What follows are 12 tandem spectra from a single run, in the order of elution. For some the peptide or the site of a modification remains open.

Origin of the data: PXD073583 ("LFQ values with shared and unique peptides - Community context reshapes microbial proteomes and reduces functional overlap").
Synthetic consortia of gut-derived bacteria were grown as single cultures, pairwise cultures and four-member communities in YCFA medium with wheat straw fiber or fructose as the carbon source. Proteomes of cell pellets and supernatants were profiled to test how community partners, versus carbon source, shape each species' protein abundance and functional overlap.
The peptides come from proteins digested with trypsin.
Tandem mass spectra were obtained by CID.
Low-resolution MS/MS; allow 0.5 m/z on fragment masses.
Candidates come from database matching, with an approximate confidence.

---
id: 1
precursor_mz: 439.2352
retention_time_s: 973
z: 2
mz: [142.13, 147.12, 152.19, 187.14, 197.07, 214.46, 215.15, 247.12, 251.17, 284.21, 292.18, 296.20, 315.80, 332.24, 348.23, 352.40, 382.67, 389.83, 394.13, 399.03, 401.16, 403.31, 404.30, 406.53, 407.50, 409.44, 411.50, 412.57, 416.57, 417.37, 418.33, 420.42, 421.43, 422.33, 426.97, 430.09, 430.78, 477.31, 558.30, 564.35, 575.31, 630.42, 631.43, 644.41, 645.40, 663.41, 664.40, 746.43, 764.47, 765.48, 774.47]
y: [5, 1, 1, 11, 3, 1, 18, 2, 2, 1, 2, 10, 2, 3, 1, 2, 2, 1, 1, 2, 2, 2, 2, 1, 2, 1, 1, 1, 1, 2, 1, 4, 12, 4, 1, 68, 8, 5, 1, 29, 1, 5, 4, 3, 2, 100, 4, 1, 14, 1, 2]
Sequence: ITVSENSK
How sure: 99%
PTMs: none | Theoretical neutral mass: 876.4553 Da | Mass error: +0.7 ppm | Matched intensity: 76% | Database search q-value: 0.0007 | Taxon: Butyrivibrio fibrisolvens
Peak identities:
187.14 → a2
197.07 → b2-H2O
215.15 → b2
296.20 → b3-H2O
332.24 → y6^2
401.16 → b4
430.09 → prec-H2O^2
477.31 → y4
564.35 → y5
644.41 → b6
663.41 → y6
664.40 → y6 iso1
764.47 → y7
765.48 → y7 iso1

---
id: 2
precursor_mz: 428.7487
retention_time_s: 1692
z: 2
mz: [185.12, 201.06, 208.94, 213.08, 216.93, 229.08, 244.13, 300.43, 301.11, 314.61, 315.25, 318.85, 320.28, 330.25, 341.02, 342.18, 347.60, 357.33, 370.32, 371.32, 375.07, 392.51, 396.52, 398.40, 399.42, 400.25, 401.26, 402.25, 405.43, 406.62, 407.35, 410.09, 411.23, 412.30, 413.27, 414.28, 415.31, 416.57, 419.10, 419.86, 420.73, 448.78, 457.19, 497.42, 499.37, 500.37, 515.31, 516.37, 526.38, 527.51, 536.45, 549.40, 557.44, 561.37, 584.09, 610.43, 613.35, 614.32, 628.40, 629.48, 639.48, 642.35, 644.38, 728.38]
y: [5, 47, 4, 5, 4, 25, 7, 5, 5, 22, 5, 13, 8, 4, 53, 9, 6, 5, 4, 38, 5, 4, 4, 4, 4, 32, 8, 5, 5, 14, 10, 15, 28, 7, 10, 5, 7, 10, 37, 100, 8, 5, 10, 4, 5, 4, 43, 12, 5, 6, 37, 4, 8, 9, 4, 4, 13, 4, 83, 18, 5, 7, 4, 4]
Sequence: DLLDRPK
How sure: 99%
PTMs: none | Theoretical neutral mass: 855.4814 Da | Mass error: +1.7 ppm | Matched intensity: 53% | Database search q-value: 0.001 | Taxon: Butyrivibrio fibrisolvens
Peak identities:
201.06 → a2
229.08 → b2
244.13 → y2
314.61 → y5^2
342.18 → b3
371.32 → y6^2
400.25 → y3
401.26 → y3 iso1
419.86 → prec-H2O^2
457.19 → b4
515.31 → y4
516.37 → y4 iso1
610.43 → y5-H2O
613.35 → b5
614.32 → b5 iso1
628.40 → y5
629.48 → y5 iso1

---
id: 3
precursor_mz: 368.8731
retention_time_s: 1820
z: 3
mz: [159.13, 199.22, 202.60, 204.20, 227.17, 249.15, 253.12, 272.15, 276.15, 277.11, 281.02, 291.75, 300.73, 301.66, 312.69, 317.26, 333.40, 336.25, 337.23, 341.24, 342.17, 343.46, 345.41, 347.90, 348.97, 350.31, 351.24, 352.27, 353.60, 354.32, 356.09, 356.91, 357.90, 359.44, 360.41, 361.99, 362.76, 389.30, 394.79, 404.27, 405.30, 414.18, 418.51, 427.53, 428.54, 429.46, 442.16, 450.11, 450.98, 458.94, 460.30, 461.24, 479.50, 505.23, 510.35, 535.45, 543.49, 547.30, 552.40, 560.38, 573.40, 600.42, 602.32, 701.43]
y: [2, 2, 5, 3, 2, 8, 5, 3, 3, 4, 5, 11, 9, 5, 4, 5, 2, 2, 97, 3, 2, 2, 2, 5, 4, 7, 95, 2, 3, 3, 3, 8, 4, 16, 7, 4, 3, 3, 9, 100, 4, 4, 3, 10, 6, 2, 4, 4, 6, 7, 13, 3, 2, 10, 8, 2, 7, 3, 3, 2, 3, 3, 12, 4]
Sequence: GFKGDPVSIGK
How sure: 99%
PTMs: none | Theoretical neutral mass: 1103.5975 Da | Mass error: -0.0 ppm | Matched intensity: 45% | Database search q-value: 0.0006 | Taxon: Butyrivibrio fibrisolvens
Peak identities:
204.20 → y2
291.75 → y6-H2O^2
300.73 → y6^2
317.26 → y3
351.24 → b7^2
394.79 → b8^2
404.27 → y4
405.30 → y4 iso1
505.23 → b5
600.42 → y6
602.32 → b6
701.43 → b7

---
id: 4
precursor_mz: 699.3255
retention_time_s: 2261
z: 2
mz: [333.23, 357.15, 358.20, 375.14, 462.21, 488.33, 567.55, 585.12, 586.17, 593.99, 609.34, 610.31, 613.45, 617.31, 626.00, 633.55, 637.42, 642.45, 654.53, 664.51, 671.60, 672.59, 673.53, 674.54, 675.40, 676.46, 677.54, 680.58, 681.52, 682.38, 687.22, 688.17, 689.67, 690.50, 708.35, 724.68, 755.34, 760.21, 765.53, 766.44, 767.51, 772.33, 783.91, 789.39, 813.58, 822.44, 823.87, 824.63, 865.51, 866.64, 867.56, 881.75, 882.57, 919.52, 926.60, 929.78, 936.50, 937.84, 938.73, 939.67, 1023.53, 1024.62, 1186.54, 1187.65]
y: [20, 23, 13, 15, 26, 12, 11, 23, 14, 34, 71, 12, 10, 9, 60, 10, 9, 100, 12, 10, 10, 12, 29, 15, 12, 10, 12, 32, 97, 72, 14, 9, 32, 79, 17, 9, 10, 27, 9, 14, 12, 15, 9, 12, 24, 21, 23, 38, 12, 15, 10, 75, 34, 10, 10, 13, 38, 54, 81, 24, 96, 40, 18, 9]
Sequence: NPYSNNVFEGTR
How sure: 99%
PTMs: none | Theoretical neutral mass: 1396.6371 Da | Mass error: -0.5 ppm | Matched intensity: 38% | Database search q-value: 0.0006 | Taxon: Butyrivibrio fibrisolvens
Peak identities:
333.23 → y3
357.15 → b3-H2O
375.14 → b3
462.21 → b4 or y4
593.99 → y10^2
609.34 → y5
610.31 → y5 iso1
642.45 → y11^2
690.50 → prec-H2O^2
708.35 → y6
772.33 → b7-NH3
789.39 → b7
822.44 → y7
919.52 → b8-NH3 or y8-NH3
936.50 → y8
1023.53 → y9
1024.62 → y9 iso1
1186.54 → y10
1187.65 → y10 iso1

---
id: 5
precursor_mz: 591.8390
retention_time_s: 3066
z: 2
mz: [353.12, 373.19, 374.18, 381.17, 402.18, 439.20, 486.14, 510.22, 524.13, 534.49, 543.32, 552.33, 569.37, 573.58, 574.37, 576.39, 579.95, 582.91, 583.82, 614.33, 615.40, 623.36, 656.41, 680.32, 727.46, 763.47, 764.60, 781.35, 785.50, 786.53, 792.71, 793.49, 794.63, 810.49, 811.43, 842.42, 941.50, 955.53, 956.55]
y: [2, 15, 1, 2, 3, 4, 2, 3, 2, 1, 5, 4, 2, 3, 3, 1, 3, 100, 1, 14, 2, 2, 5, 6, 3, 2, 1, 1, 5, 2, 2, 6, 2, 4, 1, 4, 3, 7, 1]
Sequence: QVGLELGIPEK
How sure: 99%
PTMs: none | Theoretical neutral mass: 1181.6656 Da | Mass error: -1.8 ppm | Matched intensity: 72% | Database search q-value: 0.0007 | Taxon: Butyrivibrio fibrisolvens
Peak identities:
373.19 → y3
374.18 → y3 iso1
510.22 → b5-NH3
543.32 → y5
582.91 → prec-H2O^2
623.36 → b6-NH3
656.41 → y6
680.32 → b7-NH3
785.50 → y7
786.53 → y7 iso1
793.49 → b8-NH3
794.63 → b8-NH3 iso1
810.49 → b8
811.43 → b8 iso1
955.53 → y9
956.55 → y9 iso1

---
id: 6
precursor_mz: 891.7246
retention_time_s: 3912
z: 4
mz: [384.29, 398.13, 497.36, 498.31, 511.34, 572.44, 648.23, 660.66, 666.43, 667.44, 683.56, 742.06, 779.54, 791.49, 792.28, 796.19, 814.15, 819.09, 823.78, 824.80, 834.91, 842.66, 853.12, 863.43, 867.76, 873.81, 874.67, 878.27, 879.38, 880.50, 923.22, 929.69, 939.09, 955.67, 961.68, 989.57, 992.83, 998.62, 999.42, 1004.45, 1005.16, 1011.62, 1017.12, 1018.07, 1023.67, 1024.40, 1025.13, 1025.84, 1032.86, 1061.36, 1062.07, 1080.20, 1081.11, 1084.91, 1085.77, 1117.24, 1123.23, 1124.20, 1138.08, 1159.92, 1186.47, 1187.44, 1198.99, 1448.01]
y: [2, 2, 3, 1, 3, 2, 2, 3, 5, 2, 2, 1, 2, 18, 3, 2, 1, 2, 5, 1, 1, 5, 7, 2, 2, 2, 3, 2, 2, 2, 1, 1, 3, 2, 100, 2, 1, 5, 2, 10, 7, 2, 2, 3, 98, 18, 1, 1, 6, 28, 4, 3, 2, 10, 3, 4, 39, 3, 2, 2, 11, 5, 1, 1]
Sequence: VVNALGEPLDGKPPISTTEYYPVERPAPGIIDR
How sure: 90%
PTMs: none | Theoretical neutral mass: 3562.8671 Da | Mass error: +0.6 ppm | Matched intensity: 52% | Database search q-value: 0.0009 | Taxon: Butyrivibrio fibrisolvens
Peak identities:
497.36 → b5
498.31 → b5 iso1
666.43 → b7-NH3
667.44 → b7-NH3 iso1
683.56 → b7
791.49 → y21^3
1004.45 → y27^3
1023.67 → y28^3 or y18-H2O^2
1024.40 → y18-NH3^2
1061.36 → y29^3
1080.20 → y19-H2O^2
1084.91 → y30^3
1123.23 → b21^2
1186.47 → y21^2

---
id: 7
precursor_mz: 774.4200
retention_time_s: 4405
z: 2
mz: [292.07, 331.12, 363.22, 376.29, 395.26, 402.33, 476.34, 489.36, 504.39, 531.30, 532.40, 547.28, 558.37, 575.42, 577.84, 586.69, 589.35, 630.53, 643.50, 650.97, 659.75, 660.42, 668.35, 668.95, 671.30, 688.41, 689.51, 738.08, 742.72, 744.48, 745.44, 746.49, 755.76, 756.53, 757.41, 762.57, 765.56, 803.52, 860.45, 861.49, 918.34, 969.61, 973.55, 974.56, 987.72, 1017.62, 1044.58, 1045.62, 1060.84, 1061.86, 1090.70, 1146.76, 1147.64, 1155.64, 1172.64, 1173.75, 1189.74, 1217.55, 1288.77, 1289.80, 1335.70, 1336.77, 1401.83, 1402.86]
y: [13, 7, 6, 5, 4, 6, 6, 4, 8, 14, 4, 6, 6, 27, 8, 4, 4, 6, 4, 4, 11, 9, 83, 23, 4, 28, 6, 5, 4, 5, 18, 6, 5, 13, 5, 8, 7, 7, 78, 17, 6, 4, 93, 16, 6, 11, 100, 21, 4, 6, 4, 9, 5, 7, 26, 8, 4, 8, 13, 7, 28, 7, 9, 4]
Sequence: VIYQAIDDVEAALK
How sure: 99%
PTMs: none | Theoretical neutral mass: 1546.8243 Da | Mass error: +0.8 ppm | Matched intensity: 82% | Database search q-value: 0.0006 | Taxon: Butyrivibrio fibrisolvens
Peak identities:
331.12 → y3
376.29 → b3
402.33 → y4
476.34 → a4
504.39 → b4
531.30 → y5
532.40 → y5 iso1
547.28 → a5
558.37 → b5-NH3
575.42 → b5
630.53 → y6
660.42 → a6
668.35 → y12^2
671.30 → b6-NH3
688.41 → b6
689.51 → b6 iso1
745.44 → y7
746.49 → y7 iso1
765.56 → prec-H2O^2
803.52 → b7
860.45 → y8
861.49 → y8 iso1
918.34 → b8
973.55 → y9
974.56 → y9 iso1
1017.62 → b9
1044.58 → y10
1045.62 → y10 iso1
1146.76 → b10
1147.64 → b10 iso1
1155.64 → y11-NH3
1172.64 → y11
1173.75 → y11 iso1
1217.55 → b11
1288.77 → b12
1289.80 → b12 iso1
1335.70 → y12
1336.77 → y12 iso1
1401.83 → b13
1402.86 → b13 iso1

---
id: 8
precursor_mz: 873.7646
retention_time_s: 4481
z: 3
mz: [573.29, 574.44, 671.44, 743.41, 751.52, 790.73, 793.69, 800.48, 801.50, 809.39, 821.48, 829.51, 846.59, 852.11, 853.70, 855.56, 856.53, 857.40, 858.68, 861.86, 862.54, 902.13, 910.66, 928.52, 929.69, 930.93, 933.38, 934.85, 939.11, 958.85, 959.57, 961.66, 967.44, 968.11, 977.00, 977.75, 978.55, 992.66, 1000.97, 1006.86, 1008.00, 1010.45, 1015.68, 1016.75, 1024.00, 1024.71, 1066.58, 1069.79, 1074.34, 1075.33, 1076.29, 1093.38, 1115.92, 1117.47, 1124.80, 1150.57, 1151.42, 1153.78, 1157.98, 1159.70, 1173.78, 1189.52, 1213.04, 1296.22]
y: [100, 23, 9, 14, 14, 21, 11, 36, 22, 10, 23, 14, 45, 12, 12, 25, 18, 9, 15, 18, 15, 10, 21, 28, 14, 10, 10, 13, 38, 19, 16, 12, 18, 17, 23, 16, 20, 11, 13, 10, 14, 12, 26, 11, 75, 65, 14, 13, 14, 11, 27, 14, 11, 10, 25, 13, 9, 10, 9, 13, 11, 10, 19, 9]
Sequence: NSGITFMNLGDLNSNLQGGIPNSQK
How sure: 90%
PTMs: none | Theoretical neutral mass: 2618.2759 Da | Mass error: -1.5 ppm | Matched intensity: 45% | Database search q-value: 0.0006 | Taxon: Butyrivibrio fibrisolvens
Peak identities:
573.29 → y5
574.44 → y5 iso1
743.41 → y7
751.52 → b7
800.48 → y8
801.50 → y8 iso1
821.48 → y16^2
846.59 → b16^2
910.66 → b17^2
928.52 → y9
929.69 → y9 iso1
939.11 → b18^2
967.44 → b19^2
978.55 → b9
1024.00 → b20^2
1074.34 → y20^2
1124.80 → y21^2
1150.57 → b11
1151.42 → b11 iso1

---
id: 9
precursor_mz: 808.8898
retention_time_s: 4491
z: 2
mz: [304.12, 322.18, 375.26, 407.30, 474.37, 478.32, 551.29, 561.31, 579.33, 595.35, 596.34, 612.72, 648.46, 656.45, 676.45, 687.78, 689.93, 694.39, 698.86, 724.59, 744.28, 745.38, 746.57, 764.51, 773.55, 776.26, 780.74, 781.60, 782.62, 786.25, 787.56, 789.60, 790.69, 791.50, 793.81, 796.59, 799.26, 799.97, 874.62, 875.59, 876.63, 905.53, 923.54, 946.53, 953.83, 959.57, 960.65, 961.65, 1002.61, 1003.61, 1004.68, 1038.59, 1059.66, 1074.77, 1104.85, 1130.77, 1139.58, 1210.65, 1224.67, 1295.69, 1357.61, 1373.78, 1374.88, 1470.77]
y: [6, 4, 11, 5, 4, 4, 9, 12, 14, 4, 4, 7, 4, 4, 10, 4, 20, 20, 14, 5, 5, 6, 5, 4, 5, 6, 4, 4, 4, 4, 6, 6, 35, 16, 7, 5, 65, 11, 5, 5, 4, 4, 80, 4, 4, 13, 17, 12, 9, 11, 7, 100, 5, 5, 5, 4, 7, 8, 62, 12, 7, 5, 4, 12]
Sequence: GYTAWDPNSFAFIK
How sure: 99%
PTMs: none | Theoretical neutral mass: 1615.7671 Da | Mass error: -1.3 ppm | Matched intensity: 57% | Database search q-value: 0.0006 | Taxon: Butyrivibrio fibrisolvens
Peak identities:
304.12 → b3-H2O
322.18 → b3
375.26 → b4-H2O
407.30 → y3
478.32 → y4
551.29 → a5
561.31 → b5-H2O
579.33 → b5
648.46 → y11^2
676.45 → b6-H2O
689.93 → y12-H2O^2
694.39 → b6
698.86 → y12^2
773.55 → b7-H2O
799.97 → prec-H2O^2
923.54 → y8
1038.59 → y9
1139.58 → b10
1210.65 → b11
1224.67 → y10
1295.69 → y11
1357.61 → b12
1470.77 → b13

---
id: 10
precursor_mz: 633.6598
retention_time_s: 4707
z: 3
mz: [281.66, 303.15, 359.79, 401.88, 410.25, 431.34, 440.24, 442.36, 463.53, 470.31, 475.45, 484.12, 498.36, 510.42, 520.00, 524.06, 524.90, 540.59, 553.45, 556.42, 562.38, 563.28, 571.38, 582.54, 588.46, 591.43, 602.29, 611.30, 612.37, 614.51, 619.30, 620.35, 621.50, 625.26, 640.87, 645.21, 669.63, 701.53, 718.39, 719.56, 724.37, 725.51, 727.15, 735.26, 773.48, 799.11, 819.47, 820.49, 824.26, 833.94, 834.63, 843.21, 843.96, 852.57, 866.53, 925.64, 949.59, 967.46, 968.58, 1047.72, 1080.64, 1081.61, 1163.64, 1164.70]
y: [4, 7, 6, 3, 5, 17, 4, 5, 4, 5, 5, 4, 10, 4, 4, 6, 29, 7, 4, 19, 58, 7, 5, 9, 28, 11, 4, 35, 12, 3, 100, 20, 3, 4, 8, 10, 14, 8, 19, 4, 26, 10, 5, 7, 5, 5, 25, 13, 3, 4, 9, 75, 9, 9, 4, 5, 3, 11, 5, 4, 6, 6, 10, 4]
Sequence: VDPDALIQDITVGMQQR
How sure: 99%
PTMs: none | Theoretical neutral mass: 1897.9568 Da | Mass error: +0.4 ppm | Matched intensity: 76% | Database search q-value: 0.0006 | Taxon: Butyrivibrio fibrisolvens
Peak identities:
281.66 → y4^2
303.15 → y2
359.79 → y6^2
431.34 → y3
498.36 → b5
562.38 → y4
563.28 → y4 iso1
582.54 → b11-H2O^2
588.46 → y10^2
591.43 → b11^2
602.29 → y5-NH3
611.30 → b6
612.37 → b6 iso1
619.30 → y5
620.35 → y5 iso1
640.87 → b12^2
645.21 → y11^2
669.63 → b13^2
701.53 → y12^2
718.39 → y6
719.56 → y6 iso1
724.37 → b7
725.51 → b7 iso1
799.11 → b15^2
819.47 → y7
820.49 → y7 iso1
843.21 → y15^2
852.57 → b8
967.46 → b9
968.58 → b9 iso1
1080.64 → b10
1163.64 → b11-H2O
1164.70 → b11-H2O iso1

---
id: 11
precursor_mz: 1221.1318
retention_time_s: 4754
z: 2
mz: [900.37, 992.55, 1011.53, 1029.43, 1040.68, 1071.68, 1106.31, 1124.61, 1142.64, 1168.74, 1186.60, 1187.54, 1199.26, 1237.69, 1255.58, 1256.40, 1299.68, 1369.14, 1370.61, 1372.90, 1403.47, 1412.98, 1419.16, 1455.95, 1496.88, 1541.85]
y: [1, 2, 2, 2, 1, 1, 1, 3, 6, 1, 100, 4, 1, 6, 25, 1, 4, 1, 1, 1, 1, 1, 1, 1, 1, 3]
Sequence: ELAGIDDSVELIPPDFIEPIMK
How sure: 60%
Peak identities:
1029.43 → b10
1124.61 → b11-H2O
1142.64 → b11
1186.60 → y10
1187.54 → y10 iso1
1237.69 → b12-H2O
1255.58 → b12
1256.40 → b12 iso1
1299.68 → y11
1541.85 → y13

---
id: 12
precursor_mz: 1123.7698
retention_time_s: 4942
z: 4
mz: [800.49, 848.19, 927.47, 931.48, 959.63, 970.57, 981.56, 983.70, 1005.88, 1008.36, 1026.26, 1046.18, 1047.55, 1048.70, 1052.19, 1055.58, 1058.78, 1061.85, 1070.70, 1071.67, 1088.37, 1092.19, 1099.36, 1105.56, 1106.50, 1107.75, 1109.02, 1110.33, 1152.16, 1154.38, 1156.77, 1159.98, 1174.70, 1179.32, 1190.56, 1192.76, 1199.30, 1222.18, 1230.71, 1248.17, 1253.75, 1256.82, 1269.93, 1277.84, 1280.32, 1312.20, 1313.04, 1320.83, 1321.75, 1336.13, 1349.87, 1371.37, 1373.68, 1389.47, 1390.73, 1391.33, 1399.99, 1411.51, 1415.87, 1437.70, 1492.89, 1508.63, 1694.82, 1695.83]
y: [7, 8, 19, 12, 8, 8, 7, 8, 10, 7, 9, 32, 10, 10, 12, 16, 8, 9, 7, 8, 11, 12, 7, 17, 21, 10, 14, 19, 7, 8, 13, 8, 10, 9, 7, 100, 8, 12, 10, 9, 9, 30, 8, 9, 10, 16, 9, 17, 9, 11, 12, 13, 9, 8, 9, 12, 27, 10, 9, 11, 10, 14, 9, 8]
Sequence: ALVHTYDGLMEYDGEGTQQPALATDYEVSDDGLTYTFHIR
How sure: 90%
PTMs: none | Theoretical neutral mass: 4491.0489 Da | Mass error: +0.3 ppm | Matched intensity: 40% | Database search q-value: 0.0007 | Taxon: Butyrivibrio fibrisolvens
Peak identities:
800.49 → b7
970.57 → b9
1046.18 → b19-H2O^2
1052.19 → y18^2
1088.37 → y29^3
1107.75 → y9
1192.76 → y21^2
1222.18 → b23-H2O^2
1256.82 → y22^2
1269.93 → y34^3
1320.83 → y23^2
1371.37 → y24^2
1399.99 → y25^2
1492.89 → y27^2
1508.63 → b13
1694.82 → b15
1695.83 → b15 iso1